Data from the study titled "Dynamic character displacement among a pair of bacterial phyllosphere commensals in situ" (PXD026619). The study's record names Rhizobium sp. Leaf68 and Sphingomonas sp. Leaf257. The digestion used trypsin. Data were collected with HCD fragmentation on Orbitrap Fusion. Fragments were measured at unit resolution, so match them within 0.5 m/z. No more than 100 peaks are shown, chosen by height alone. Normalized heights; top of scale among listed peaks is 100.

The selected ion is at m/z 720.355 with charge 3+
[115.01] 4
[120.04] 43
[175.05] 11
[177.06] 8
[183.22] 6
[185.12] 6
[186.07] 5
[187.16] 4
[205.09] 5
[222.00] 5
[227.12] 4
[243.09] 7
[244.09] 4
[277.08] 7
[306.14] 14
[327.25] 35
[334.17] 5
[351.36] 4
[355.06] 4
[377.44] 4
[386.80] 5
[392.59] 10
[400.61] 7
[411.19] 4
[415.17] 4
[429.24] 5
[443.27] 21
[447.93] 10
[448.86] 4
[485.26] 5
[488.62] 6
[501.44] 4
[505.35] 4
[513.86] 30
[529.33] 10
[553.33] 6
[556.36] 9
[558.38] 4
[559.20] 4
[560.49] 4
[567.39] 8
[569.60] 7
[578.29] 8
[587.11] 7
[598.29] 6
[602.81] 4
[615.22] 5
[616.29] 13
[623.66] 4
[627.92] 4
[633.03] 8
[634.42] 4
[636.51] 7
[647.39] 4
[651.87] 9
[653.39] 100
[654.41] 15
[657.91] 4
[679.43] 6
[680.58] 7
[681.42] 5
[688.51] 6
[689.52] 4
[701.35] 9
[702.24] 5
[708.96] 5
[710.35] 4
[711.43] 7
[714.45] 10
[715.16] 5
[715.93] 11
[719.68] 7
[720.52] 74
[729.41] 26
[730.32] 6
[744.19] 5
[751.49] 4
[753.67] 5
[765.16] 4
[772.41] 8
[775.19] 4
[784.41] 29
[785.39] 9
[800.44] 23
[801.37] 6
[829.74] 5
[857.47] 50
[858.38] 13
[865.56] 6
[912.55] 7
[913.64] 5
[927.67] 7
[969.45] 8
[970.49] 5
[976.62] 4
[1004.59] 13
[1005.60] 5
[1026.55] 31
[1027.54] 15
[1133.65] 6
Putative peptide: SREGVSIAGFEGGQMPLHMR
Posterior probability: 0.99
Elemental formula: C91H147N29O28S2; Monoisotopic mass: 2158.0412 Da; Matched intensity: 62%; Backbone bonds with an ion: 16 of 19; Neutral mass: 2158.043 Da; Order taken from the database: S1-G4
Annotated peaks: 175.05 [y1] | 306.14 [y2] | 443.27 [y3] | 556.36 [y4] | 653.39 [y5] | 327.25 [y5++] | 784.41 [y6] | 912.55 [y7] | 969.45 [y8] | 1026.55 [y9] | 513.86 [y9++] | 578.29 [y10++] | 651.87 [y11++] | 715.93 [y13++] | 865.56 [y16++] | 529.33 [b5] | 616.29 [b6] | 729.41 [b7] | 800.44 [b8] | 857.47 [b9] | 1004.59 [b10] | 1133.65 [b11] | 567.39 [b11++] | 227.12 [b2-NH3] | 598.29 [b6-H2O] | 711.43 [b7-H2O] | 701.35 [a7] | 714.45 [precursor-H2O+++] | 120.04 [imm(F)] | 654.41 [y5 13C] | 730.32 [b7 13C] | 785.39 [y6 13C] | 801.37 [b8 13C] | 858.38 [b9 13C] | 913.64 [y7 13C] | 970.49 [y8 13C] | 1005.60 [b10 13C] | 1027.54 [y9 13C]